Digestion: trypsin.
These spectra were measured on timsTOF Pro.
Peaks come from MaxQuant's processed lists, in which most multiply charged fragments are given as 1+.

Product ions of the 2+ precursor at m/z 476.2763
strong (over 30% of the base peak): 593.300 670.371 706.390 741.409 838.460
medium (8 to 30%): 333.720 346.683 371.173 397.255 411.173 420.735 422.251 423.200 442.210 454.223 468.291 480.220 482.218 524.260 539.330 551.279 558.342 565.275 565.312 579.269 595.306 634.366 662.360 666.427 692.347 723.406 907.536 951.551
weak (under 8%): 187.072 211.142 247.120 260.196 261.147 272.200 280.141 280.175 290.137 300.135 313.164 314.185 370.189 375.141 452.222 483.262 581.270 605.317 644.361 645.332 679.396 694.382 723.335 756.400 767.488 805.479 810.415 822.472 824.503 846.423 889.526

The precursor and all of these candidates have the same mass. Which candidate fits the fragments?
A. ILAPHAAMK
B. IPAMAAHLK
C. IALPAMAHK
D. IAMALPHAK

Result: B, IPAMAAHLK.

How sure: 99%
Marked peaks: 260.196 y2, 397.255 y3, 468.291 y4, 539.330 y5, 670.371 y6, 741.409 y7, 838.460 y8, 211.142 b2, 692.347 b7, 346.683 b7 2+, 280.141 int(AAH), 300.135 int(PAM), 371.173 int(PAMA), 442.210 int(PAMAA), 579.269 int(PAMAAH)